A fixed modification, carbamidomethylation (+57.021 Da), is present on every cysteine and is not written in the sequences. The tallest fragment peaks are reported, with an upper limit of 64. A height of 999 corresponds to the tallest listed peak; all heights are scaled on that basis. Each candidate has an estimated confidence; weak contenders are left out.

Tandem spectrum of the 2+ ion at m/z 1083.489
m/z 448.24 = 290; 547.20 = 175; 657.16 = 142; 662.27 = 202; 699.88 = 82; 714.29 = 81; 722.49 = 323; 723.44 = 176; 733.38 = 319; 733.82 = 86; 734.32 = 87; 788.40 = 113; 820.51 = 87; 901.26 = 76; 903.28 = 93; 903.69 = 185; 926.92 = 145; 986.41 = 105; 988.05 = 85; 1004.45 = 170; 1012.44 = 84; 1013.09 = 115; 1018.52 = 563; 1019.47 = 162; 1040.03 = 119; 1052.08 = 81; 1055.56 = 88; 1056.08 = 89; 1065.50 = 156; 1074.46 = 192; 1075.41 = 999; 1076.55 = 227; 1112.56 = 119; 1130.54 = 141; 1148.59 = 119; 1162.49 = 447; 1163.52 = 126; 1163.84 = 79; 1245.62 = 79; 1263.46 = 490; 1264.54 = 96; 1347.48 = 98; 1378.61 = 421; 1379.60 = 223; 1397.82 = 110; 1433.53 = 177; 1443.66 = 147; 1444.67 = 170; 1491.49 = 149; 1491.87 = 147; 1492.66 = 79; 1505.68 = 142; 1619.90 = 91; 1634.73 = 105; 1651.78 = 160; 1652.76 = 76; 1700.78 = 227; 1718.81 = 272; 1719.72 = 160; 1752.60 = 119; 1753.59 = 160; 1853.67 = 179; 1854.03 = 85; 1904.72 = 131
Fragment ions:
  448.24 y3
  547.20 y4
  662.27 y5
  733.38 y6
  1018.52 y9
  1075.41 y10
  1162.49 y11
  1263.46 y12
  1378.61 y13
  1491.49 y14
  1651.78 y15
  1752.60 y16
  1853.67 y17
  1012.44 y19(2+)
  788.40 b8
  903.28 b9
  1004.45 b10
  1148.59 b12
  1433.53 b15
  1619.90 b17
  1718.81 b18
  1904.72 b19
  1634.73 y15-NH3
  657.16 b7-H2O
  986.41 b10-H2O
  1130.54 b12-H2O
  1700.78 b18-H2O
  1074.46 p-H2O(2+)
  1019.47 y9+i
  1076.55 y10+i
  1163.52 y11+i
  1264.54 y12+i
  1379.60 y13+i
  1652.76 y15+i
  1719.72 b18+i
  1753.59 y16+i
First choice: AAGLTTCLDTSGPGMADVWDK (almost certain)
Molecular formula: C91H144N24O33S2
Calculated monoisotopic mass: 2164.9769 Da
Share of listed intensity explained: 70%
Bond coverage: 15 of 20
Precursor neutral mass: 2164.963 Da

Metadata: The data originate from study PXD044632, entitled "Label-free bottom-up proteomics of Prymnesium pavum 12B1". Sample origin: Prymnesium parvum. The sample: strain: 12B1; material: lyophilized cell pellet; extract: tryptic peptides (urea/SDS lysate). Proteins were digested with trypsin. Acquisition: CID on Orbitrap Fusion. Low-resolution MS/MS; allow 0.5 m/z on fragment masses.